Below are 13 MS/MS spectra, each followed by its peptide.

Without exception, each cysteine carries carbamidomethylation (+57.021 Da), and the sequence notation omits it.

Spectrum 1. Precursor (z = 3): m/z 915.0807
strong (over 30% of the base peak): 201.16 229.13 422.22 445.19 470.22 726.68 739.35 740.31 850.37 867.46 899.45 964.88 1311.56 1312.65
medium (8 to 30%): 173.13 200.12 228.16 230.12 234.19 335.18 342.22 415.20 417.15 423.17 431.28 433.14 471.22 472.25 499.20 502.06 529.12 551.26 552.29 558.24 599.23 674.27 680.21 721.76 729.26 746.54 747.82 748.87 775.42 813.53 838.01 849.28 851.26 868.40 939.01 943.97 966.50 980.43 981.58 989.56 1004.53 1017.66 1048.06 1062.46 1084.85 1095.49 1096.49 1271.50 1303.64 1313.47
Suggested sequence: VESDTELSADNASIDTDIQSTESTSK
Chance of being right: 0.99
Annotated peaks: 201.16 is a2; 229.13 is b2; 234.19 is y2; 335.18 is y3; 422.22 is y4; 423.17 is y4 iso1; 431.28 is b4; 551.26 is y5; 739.35 is y7; 740.31 is y7 iso1; 850.37 is y8-NH3; 851.26 is y8-NH3 iso1; 867.46 is y8; 868.40 is y8 iso1; 939.01 is b18 2+; 980.43 is y9; 1095.49 is y10; 1311.56 is y12

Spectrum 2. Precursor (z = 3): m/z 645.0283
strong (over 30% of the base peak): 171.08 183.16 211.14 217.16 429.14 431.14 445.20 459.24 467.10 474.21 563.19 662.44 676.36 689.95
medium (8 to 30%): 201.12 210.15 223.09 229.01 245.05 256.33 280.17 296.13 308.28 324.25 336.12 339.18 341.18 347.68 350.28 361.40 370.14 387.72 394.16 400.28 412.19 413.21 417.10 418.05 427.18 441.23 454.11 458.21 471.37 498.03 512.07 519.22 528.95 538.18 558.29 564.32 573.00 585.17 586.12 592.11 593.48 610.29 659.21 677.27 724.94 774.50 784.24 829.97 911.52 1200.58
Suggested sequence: MLPIIFSLAGTILSEAEK
Chance of being right: 0.90
Annotated peaks: 217.16 is a2; 245.05 is b2; 324.25 is b3-H2O; 458.21 is y4-H2O or b8 2+; 459.24 is y4-NH3; 474.21 is y9 2+; 563.19 is y5; 564.32 is y5 iso1; 573.00 is b11 2+; 610.29 is y12 2+; 676.36 is y6; 677.27 is y6 iso1; 774.50 is a7

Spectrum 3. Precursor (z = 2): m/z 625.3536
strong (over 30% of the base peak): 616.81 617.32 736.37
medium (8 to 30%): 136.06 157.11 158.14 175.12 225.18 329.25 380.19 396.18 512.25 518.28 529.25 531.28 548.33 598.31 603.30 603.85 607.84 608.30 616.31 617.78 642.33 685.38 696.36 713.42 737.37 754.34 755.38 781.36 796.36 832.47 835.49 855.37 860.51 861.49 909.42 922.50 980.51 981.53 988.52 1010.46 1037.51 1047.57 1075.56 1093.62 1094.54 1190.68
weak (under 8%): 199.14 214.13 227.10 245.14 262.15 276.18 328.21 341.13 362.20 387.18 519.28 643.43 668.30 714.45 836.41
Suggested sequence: RLALSTAFQSR
Chance of being right: 0.99
Annotated peaks: 157.11 is y1-H2O; 175.12 is y1; 245.14 is y2-NH3; 262.15 is y2; 341.13 is b3; 608.30 is y5; 616.81 is prec-H2O 2+; 617.32 is prec-NH3 2+; 642.33 is b6; 685.38 is a7; 696.36 is b7-NH3; 713.42 is b7; 714.45 is b7 iso1; 796.36 is y7; 832.47 is a8; 860.51 is b8; 861.49 is b8 iso1; 909.42 is y8; 980.51 is y9; 981.53 is y9 iso1; 988.52 is b9; 1047.57 is a10; 1075.56 is b10; 1093.62 is y10; 1094.54 is y10 iso1

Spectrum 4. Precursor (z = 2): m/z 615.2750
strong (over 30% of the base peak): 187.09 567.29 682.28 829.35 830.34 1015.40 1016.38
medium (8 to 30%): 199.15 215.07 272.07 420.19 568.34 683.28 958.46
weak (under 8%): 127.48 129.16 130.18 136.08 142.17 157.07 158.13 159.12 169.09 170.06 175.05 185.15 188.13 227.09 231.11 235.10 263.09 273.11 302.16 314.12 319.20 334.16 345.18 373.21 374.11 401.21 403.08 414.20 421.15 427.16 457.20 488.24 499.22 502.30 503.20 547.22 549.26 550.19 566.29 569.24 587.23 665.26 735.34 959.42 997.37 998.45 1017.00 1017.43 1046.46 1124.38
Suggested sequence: DVGEFDFTSGR
Chance of being right: 0.99
Annotated peaks: 157.07 is y1-H2O; 175.05 is y1; 187.09 is a2; 215.07 is b2; 272.07 is b3; 302.16 is y3-NH3; 319.20 is y3; 373.21 is a4; 401.21 is b4; 403.08 is y4-NH3; 420.19 is y4; 421.15 is y4 iso1; 549.26 is y5-H2O; 567.29 is y5; 568.34 is y5 iso1; 665.26 is y6-NH3; 682.28 is y6; 683.28 is y6 iso1; 829.35 is y7; 830.34 is y7 iso1; 958.46 is y8; 959.42 is y8 iso1; 997.37 is y9-H2O; 1015.40 is y9; 1016.38 is y9 iso1

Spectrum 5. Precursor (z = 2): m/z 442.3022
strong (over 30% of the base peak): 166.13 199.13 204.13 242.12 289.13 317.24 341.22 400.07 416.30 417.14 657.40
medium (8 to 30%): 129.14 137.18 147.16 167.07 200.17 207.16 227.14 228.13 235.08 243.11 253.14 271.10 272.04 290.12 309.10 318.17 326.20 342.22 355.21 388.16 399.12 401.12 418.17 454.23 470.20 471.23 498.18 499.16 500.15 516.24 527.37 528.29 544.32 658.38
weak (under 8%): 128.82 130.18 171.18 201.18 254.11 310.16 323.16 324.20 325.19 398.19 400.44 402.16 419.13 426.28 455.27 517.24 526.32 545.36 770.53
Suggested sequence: LIIQVLGK
Chance of being right: 0.99
Annotated peaks: 129.14 is y1-H2O; 147.16 is y1; 199.13 is a2; 204.13 is y2; 227.14 is b2; 317.24 is y3; 416.30 is y4; 526.32 is y5-H2O; 544.32 is y5; 545.36 is y5 iso1; 657.40 is y6; 658.38 is y6 iso1; 770.53 is y7

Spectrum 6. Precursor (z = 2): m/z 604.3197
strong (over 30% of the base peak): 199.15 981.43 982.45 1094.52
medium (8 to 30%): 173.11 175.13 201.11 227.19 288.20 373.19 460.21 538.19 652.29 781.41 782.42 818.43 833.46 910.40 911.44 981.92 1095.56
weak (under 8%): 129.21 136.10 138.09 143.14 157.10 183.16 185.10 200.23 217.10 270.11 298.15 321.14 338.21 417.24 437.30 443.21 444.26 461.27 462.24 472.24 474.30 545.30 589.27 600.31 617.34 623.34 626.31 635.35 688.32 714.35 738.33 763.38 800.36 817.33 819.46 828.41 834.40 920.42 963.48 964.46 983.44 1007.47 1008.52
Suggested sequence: ILAEENTVYR
Chance of being right: 0.99
Annotated peaks: 136.10 is imm. Y; 157.10 is y1-H2O; 175.13 is y1; 199.15 is a2; 227.19 is b2; 270.11 is a3; 298.15 is b3; 321.14 is y2-NH3; 338.21 is y2; 437.30 is y3; 538.19 is y4; 635.35 is y5-NH3; 652.29 is y5; 763.38 is y6-H2O; 781.41 is y6; 782.42 is y6 iso1; 910.40 is y7; 911.44 is y7 iso1; 963.48 is y8-H2O; 964.46 is y8-NH3; 981.43 is y8; 1094.52 is y9; 1095.56 is y9 iso1

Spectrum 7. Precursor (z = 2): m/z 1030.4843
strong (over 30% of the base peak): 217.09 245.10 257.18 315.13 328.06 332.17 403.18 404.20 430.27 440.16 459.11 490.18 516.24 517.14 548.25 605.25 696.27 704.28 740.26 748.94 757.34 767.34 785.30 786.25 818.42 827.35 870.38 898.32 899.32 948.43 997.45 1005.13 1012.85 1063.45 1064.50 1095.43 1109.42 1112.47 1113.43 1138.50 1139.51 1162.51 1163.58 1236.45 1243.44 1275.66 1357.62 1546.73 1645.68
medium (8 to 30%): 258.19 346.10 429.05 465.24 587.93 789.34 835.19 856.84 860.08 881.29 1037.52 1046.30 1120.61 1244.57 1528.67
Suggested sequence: DTETSNHLVDMIVDSAGQK
Chance of being right: 0.99
Annotated peaks: 217.09 is b2; 257.18 is y2-H2O; 328.06 is b3-H2O; 332.17 is y3; 346.10 is b3; 403.18 is y4; 429.05 is b4-H2O; 490.18 is y5; 516.24 is b5-H2O; 605.25 is y6; 704.28 is y7; 767.34 is b7-H2O; 785.30 is b7; 786.25 is b7 iso1; 870.38 is a8; 881.29 is b8-NH3; 898.32 is b8; 948.43 is y9; 997.45 is b9; 1063.45 is y10; 1064.50 is y10 iso1; 1112.47 is b10; 1113.43 is b10 iso1; 1162.51 is y11; 1163.58 is y11 iso1; 1243.44 is b11; 1244.57 is b11 iso1; 1275.66 is y12

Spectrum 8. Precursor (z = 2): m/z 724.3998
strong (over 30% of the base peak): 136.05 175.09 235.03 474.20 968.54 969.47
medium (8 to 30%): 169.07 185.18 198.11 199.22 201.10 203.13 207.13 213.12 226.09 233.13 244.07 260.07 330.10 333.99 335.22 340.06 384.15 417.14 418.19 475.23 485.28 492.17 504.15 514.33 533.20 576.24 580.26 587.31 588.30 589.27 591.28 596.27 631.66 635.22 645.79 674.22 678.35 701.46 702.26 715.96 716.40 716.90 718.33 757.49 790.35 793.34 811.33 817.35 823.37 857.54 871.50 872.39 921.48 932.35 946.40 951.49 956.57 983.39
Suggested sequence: RYGDVLEVIVER
Chance of being right: 0.90
Annotated peaks: 136.05 is imm. Y; 175.09 is y1; 474.20 is b4-H2O; 492.17 is b4; 591.28 is b5; 857.54 is y7; 932.35 is b8; 956.57 is y8

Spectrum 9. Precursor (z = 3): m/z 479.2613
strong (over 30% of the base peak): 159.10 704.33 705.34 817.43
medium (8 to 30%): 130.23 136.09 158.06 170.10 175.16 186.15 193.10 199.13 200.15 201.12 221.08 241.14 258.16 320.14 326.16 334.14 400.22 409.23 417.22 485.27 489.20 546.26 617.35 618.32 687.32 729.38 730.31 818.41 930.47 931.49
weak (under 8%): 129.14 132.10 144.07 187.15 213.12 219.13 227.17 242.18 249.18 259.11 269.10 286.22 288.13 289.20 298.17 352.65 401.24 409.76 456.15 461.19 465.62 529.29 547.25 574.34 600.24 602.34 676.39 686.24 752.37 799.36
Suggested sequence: WVGYLLSAENKR
Chance of being right: 0.99
Annotated peaks: 136.09 is imm. Y; 158.06 is y1-NH3; 159.10 is imm. W; 175.16 is y1; 258.16 is a2; 352.65 is y6 2+; 400.22 is y3-NH3 or y7-H2O 2+; 409.23 is y7 2+; 417.22 is y3; 529.29 is y4-NH3; 546.26 is y4; 600.24 is y5-NH3; 617.35 is y5; 618.32 is y5 iso1; 687.32 is y6-NH3; 704.33 is y6; 705.34 is y6 iso1; 799.36 is y7-H2O; 817.43 is y7; 818.41 is y7 iso1; 930.47 is y8; 931.49 is y8 iso1

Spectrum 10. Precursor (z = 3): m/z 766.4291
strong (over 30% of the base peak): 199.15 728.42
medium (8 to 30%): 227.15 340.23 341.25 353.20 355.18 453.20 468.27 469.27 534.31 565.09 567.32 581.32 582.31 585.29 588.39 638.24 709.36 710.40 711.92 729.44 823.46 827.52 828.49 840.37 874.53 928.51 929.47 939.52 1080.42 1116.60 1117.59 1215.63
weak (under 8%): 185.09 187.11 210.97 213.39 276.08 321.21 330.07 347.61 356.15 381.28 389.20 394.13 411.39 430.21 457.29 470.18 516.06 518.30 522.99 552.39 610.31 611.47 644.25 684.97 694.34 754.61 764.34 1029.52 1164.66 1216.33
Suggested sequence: IIPEQLVAAM[Oxidation]VSTTVPLELEK
Chance of being right: 0.99
Annotated peaks: 199.15 is a2; 227.15 is b2; 276.08 is y2; 389.20 is y3; 453.20 is b4; 468.27 is b9 2+; 518.30 is y4; 581.32 is b5; 582.31 is b11-H2O 2+; 694.34 is b6; 728.42 is y6; 729.44 is y6 iso1; 827.52 is y7; 828.49 is y7 iso1; 928.51 is y8; 929.47 is y8 iso1; 1029.52 is y9; 1116.60 is y10; 1164.66 is b11-NH3; 1215.63 is y11

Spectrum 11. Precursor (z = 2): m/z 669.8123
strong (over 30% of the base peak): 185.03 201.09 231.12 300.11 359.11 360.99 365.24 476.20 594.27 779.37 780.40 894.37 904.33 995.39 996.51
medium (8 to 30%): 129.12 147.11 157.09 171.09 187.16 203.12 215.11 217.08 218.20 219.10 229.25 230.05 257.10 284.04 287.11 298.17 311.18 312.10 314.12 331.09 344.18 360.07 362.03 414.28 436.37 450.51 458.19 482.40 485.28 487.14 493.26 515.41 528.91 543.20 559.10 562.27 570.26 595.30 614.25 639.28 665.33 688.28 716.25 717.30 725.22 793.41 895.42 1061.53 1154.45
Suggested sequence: DDLTDGGATQFAK
Chance of being right: 0.99
Annotated peaks: 129.12 is y1-H2O; 147.11 is y1; 203.12 is a2; 218.20 is y2; 231.12 is b2; 344.18 is b3; 365.24 is y3; 493.26 is y4; 594.27 is y5; 595.30 is y5 iso1; 665.33 is y6; 779.37 is y8; 780.40 is y8 iso1; 894.37 is y9; 895.42 is y9 iso1; 995.39 is y10; 996.51 is y10 iso1

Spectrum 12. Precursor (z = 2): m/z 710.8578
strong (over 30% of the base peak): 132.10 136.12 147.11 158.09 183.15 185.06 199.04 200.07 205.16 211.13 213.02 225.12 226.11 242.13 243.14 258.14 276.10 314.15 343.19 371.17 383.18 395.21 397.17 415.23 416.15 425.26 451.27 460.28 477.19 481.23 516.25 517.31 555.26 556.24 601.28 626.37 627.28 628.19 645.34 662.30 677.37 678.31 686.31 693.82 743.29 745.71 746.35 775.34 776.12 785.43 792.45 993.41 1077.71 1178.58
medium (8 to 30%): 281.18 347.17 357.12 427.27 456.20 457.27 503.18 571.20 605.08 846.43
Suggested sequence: NQTGDLFQGIAEK
Chance of being right: 0.99
Annotated peaks: 147.11 is y1; 225.12 is b2-H2O; 226.11 is b2-NH3; 243.14 is b2; 276.10 is y2; 347.17 is y3; 383.18 is b4-H2O; 460.28 is y4; 516.25 is b5; 517.31 is y5; 645.34 is y6; 792.45 is y7; 1077.71 is y10; 1178.58 is y11

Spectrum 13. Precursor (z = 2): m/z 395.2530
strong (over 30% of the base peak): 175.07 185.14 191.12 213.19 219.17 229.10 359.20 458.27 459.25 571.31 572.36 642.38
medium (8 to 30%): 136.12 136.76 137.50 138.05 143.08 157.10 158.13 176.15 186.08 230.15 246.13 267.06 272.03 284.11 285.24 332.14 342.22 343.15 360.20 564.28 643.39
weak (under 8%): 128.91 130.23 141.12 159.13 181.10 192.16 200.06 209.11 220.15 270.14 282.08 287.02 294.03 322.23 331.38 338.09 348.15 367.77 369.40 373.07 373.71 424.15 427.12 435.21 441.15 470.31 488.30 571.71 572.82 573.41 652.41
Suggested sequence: FAIVIAR
Chance of being right: 0.99
Annotated peaks: 157.10 is y1-H2O; 175.07 is y1; 191.12 is a2; 219.17 is b2; 246.13 is y2; 332.14 is b3; 342.22 is y3-NH3; 359.20 is y3; 360.20 is y3 iso1; 458.27 is y4; 571.31 is y5; 642.38 is y6

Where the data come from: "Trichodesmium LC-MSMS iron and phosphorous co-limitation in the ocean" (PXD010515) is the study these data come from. Source species: Trichodesmium erythraeum IMS101. Conditions of this sample: strain: IMS101. Digestion of the proteins employed trypsin. Measured on Orbitrap Fusion. Fragment tolerance: 0.5 m/z.